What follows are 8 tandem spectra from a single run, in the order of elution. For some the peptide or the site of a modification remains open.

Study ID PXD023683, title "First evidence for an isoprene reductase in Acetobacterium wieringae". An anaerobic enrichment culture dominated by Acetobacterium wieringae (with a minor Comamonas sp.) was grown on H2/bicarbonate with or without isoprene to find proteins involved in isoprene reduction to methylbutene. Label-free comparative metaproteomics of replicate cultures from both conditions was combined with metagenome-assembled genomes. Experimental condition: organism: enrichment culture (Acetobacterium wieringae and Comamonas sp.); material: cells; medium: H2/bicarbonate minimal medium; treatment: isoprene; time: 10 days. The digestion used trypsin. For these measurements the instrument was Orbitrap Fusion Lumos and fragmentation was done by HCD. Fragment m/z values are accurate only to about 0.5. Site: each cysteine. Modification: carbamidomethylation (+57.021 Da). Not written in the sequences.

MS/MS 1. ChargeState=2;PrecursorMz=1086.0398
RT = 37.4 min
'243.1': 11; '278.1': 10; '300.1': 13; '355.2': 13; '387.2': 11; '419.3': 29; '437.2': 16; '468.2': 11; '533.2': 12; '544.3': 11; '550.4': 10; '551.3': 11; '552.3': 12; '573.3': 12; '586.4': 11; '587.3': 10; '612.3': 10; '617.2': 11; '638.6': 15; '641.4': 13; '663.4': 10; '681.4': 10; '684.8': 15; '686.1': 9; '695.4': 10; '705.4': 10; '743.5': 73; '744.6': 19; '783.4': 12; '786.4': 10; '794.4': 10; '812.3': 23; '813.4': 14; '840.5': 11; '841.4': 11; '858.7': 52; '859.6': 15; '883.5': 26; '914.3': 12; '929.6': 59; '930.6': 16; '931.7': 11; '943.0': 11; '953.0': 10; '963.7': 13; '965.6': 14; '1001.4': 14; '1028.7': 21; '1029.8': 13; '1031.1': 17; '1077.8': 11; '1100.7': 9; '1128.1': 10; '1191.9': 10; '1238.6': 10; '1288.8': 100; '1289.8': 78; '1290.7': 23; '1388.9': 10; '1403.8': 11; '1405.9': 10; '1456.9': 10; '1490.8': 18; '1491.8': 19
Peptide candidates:
1. LEGFSM(+15.99)SDPYVAN(+0.98)GIVIVSR: 0.98
Matched intensity: 54% | Bond coverage: 10 of 19 | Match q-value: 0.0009 | Residues whose order the peaks leave open: L1-E2, F4-M6, P9-Y10, G14-I15, V16-R20
Peak assignments: b(2) = 243.1, b(3) = 300.1, a(4) = 419.3, y(5) = 573.3, b(6)-H2O = 663.4, b(6) = 681.4, y(7) = 743.5, y(7) isotope = 744.6, y(8)-H2O = 840.5, y(8) = 858.7, y(8) isotope = 859.6, b(8) = 883.5, y(9) = 929.6, y(9) isotope = 930.6, y(10) = 1028.7, y(10) isotope = 1029.8, y(12) = 1288.8, y(12) isotope = 1289.8, y(13) = 1403.8, y(14) = 1490.8, y(14) isotope = 1491.8

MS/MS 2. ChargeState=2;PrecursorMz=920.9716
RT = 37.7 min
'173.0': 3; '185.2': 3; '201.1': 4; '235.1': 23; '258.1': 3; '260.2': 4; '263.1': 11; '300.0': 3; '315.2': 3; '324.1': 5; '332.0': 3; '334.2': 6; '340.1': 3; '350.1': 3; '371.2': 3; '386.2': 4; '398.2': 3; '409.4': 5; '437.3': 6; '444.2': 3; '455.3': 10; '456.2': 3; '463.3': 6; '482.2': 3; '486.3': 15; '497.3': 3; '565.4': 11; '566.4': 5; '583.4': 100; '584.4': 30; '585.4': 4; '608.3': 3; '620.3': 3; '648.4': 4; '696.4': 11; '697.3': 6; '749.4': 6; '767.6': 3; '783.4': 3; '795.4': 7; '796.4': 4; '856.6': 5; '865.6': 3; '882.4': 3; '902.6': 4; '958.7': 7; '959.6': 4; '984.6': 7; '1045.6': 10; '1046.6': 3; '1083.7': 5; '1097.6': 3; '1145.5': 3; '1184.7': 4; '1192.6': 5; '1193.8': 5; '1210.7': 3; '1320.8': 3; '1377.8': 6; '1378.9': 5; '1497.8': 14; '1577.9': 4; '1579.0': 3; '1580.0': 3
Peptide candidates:
1. YVAEGQ(+0.98)FSYVIPPEIK: 0.50
Peak assignments: a(2) = 235.1, y(2) = 260.2, b(2) = 263.1, b(3) = 334.2, y(3)-H2O = 371.2, b(4) = 463.3, y(4) = 486.3, y(5)-H2O = 565.4, y(5) = 583.4, y(5) isotope = 584.4, y(6) = 696.4, y(6) isotope = 697.3, y(7) = 795.4, y(8) = 958.7, y(8) isotope = 959.6, y(9) = 1045.6, b(10) = 1145.5, y(10) = 1192.6

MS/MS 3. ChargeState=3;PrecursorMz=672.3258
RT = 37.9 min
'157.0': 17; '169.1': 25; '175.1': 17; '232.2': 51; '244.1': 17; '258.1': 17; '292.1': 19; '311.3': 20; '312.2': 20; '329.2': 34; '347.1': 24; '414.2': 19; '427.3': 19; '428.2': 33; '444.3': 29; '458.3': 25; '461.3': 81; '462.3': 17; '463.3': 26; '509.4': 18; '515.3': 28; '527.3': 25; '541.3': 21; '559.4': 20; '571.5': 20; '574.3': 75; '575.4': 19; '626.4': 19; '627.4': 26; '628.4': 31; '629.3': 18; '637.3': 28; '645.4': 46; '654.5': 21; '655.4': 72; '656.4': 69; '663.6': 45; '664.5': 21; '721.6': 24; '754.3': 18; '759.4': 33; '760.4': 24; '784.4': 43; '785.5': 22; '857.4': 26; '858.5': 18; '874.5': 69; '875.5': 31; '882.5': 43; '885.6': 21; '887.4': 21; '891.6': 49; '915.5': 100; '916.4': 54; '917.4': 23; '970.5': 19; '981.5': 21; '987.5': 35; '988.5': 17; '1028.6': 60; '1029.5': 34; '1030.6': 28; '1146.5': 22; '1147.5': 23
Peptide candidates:
1. DPIHYTGMILDNALNN(+0.98)GR: 0.98
Matched intensity: 56% | Bond coverage: 13 of 17 | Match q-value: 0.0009 | Residues whose order the peaks leave open: D1-H4, T6-G7
Peak assignments: y(1) = 175.1, y(2) = 232.2, y(3)-H2O = 329.2, y(3) = 347.1, y(4)-NH3 = 444.3, b(8)++ = 458.3, y(4) = 461.3, y(4) isotope = 462.3, b(4) = 463.3, b(10)++ = 571.5, y(5) = 574.3, y(5) isotope = 575.4, b(5) = 626.4, y(6)-H2O = 627.4, y(6) = 645.4, b(13)++ = 721.6, y(7) = 759.4, b(7) = 784.4, b(7) isotope = 785.5, y(8)-NH3 = 857.4, y(8)-NH3 isotope = 858.5, y(8) = 874.5, y(8) isotope = 875.5, a(8) = 887.4, b(8) = 915.5, b(8) isotope = 916.4, y(9)-NH3 = 970.5, y(9) = 987.5, y(9) isotope = 988.5, b(9) = 1028.6, b(9) isotope = 1029.5

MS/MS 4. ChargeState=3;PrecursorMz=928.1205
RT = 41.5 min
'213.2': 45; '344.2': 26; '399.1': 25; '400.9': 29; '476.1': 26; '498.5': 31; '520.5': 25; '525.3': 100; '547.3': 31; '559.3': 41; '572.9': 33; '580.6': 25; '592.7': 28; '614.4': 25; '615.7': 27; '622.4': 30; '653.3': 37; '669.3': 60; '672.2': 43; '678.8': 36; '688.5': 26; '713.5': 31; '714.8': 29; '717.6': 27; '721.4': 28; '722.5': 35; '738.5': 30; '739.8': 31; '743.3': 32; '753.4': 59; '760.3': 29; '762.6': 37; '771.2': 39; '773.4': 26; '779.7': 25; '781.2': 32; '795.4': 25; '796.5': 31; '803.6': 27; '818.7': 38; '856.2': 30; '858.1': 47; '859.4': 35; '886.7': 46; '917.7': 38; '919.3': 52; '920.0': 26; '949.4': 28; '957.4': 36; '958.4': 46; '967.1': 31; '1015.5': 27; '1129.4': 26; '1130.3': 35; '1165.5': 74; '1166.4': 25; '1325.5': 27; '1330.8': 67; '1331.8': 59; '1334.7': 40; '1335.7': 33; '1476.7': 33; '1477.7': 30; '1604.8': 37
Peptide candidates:
1. IVTPDPMDPVIQAAFNDGAIHEFER: 0.99
Matched intensity: 22% | Bond coverage: 10 of 24 | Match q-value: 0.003 | Specificity: one end was not made by the enzyme | Residues whose order the peaks leave open: I1-V2, T3-D5, P6-M7, P9-V10, F15-D17, G18-I20, H21-R25
Peak assignments: b(2) = 213.2, y(19)-H2O+++ = 714.8, y(5) = 717.6, y(20)+++ = 753.4, y(15)++ = 859.4, y(17)++ = 957.4, y(8) = 958.4, y(18)++ = 1015.5, y(20)++ = 1129.4, y(11) = 1334.7, y(11) isotope = 1335.7, y(13) = 1476.7, y(13) isotope = 1477.7, y(14) = 1604.8

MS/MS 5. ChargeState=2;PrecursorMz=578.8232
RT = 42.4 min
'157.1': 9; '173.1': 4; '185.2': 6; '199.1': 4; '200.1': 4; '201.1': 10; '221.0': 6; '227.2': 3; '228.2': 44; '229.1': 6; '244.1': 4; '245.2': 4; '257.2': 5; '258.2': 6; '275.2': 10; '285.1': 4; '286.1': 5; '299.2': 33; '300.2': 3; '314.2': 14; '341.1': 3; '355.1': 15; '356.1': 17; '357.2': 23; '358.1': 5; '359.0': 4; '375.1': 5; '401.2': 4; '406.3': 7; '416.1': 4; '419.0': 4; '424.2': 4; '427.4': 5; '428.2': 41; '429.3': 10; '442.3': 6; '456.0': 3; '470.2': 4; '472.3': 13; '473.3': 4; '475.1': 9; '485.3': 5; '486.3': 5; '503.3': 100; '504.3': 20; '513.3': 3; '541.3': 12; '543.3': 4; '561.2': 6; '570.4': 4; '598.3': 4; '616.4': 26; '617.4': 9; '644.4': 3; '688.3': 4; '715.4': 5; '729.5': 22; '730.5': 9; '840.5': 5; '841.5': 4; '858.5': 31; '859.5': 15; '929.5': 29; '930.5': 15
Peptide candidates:
1. (+43.01)-ALAEILPMQK: 0.85
Matched intensity: 64% | Bond coverage: 7 of 9 | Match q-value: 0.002 | Residues whose order the peaks leave open: A1-L2, Q9-K10
Peak assignments: a(2) = 200.1, b(2) = 228.2, y(2)-H2O = 257.2, y(2)-NH3 = 258.2, y(2) = 275.2, b(3) = 299.2, y(3) = 406.3, b(4) = 428.2, b(4) isotope = 429.3, y(4)-H2O = 485.3, y(4) = 503.3, y(4) isotope = 504.3, b(5) = 541.3, y(5) = 616.4, y(5) isotope = 617.4, y(6) = 729.5, y(6) isotope = 730.5, y(7)-H2O = 840.5, y(7) = 858.5, y(7) isotope = 859.5, y(8) = 929.5, y(8) isotope = 930.5

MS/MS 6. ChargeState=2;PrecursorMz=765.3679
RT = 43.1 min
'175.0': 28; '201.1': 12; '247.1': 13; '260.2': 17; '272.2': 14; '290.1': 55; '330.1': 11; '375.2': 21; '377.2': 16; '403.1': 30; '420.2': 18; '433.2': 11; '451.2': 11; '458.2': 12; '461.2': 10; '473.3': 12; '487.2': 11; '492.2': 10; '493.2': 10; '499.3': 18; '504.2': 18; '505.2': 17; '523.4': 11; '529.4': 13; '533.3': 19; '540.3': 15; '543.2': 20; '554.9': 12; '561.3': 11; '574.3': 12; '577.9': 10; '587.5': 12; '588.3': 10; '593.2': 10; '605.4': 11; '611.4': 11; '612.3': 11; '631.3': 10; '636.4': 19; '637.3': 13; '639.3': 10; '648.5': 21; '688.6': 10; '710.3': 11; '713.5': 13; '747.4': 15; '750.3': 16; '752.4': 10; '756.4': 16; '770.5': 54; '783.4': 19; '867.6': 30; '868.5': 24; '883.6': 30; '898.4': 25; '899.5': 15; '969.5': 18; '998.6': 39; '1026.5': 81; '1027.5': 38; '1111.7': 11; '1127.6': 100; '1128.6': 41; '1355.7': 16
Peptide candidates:
1. (+43.01)-MDITGADFYNVLK: 0.85
Matched intensity: 50% | Bond coverage: 10 of 12 | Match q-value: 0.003 | Residues whose order the peaks leave open: N10-V11, L12-K13
Peak assignments: b(1) = 175.0, y(2) = 260.2, b(2) = 290.1, a(3) = 375.2, b(3) = 403.1, y(4) = 473.3, b(4) = 504.2, a(5) = 533.3, b(5)-H2O = 543.2, b(5) = 561.3, y(5) = 636.4, b(7) = 747.4, precursor-H2O++ = 756.4, y(6) = 783.4, y(7) = 898.4, y(7) isotope = 899.5, y(8) = 969.5, y(9) = 1026.5, y(9) isotope = 1027.5, y(10) = 1127.6, y(10) isotope = 1128.6, y(12) = 1355.7

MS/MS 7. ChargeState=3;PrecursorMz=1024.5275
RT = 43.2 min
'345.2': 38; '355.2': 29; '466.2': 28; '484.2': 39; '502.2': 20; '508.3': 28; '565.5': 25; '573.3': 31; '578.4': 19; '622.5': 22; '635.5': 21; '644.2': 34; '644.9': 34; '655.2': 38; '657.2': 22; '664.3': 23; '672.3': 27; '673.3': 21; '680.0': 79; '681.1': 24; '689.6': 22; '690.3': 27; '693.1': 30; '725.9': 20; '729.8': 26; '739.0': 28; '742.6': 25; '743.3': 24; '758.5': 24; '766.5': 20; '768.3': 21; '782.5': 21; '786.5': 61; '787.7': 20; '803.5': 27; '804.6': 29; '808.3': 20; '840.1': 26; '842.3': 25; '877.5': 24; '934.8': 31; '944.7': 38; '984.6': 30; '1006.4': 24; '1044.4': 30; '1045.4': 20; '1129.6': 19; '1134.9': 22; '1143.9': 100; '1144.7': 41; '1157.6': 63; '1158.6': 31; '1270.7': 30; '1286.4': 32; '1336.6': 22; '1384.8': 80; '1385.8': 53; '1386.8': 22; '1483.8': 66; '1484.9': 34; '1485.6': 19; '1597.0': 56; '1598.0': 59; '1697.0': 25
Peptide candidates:
1. EN(+0.98)GVTGGGLPTYGTAVLVNIINEHGVYPTK: 0.85
Matched intensity: 54% | Bond coverage: 14 of 29 | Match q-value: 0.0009 | Residues whose order the peaks leave open: E1-V4, G6-L9, P10-T11, Y12-G13, T14-V16, N22-H24, G25-V26, P28-K30
Peak assignments: y(3) = 345.2, b(5)-H2O = 484.2, b(5) = 502.2, y(4) = 508.3, b(8)-H2O = 655.2, y(6) = 664.3, b(15)-H2O++ = 680.0, y(12)++ = 693.1, y(13)++ = 742.6, a(9) = 758.5, b(9)-H2O = 768.3, b(9) = 786.5, b(9) isotope = 787.7, y(17)++ = 934.8, b(11) = 984.6, y(9) = 1044.4, y(9) isotope = 1045.4, b(12)-H2O = 1129.6, y(21)++ = 1143.9, y(10) = 1157.6, y(10) isotope = 1158.6, y(11) = 1270.7, y(26)++ = 1336.6, y(12) = 1384.8, y(13) = 1483.8, y(13) isotope = 1484.9, y(14) = 1597.0, y(14) isotope = 1598.0

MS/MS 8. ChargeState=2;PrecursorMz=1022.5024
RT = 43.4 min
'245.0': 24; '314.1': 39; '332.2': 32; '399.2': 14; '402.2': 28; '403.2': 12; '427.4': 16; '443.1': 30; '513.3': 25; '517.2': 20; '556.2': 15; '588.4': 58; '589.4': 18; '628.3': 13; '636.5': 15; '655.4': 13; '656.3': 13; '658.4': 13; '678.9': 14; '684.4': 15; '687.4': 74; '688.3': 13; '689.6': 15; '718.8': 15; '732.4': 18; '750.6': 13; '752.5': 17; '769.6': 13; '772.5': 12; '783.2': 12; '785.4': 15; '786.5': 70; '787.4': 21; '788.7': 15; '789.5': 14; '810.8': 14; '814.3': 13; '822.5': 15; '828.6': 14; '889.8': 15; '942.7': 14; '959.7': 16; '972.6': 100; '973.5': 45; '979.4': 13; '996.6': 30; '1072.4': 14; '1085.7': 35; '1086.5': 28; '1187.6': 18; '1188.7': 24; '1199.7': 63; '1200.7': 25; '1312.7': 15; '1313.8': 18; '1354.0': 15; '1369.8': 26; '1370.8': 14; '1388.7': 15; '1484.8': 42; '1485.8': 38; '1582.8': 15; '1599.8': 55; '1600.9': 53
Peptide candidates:
1. DESIDN(+0.98)GLNLWVVADNIR: 0.95
Matched intensity: 65% | Bond coverage: 14 of 17 | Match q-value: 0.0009 | Residues whose order the peaks leave open: D1-E2, N16-R18
Peak assignments: b(2) = 245.0, b(3)-H2O = 314.1, b(3) = 332.2, y(3) = 402.2, b(4)-H2O = 427.4, y(4) = 517.2, y(5) = 588.4, y(5) isotope = 589.4, b(6)-NH3 = 658.4, y(6) = 687.4, y(6) isotope = 688.3, b(7) = 732.4, y(7) = 786.5, y(7) isotope = 787.4, y(8) = 972.6, y(8) isotope = 973.5, b(10) = 1072.4, y(9) = 1085.7, y(9) isotope = 1086.5, y(10) = 1199.7, y(10) isotope = 1200.7, y(11) = 1312.7, y(12) = 1369.8, y(12) isotope = 1370.8, y(13) = 1484.8, y(13) isotope = 1485.8, y(14)-NH3 = 1582.8, y(14) = 1599.8, y(14) isotope = 1600.9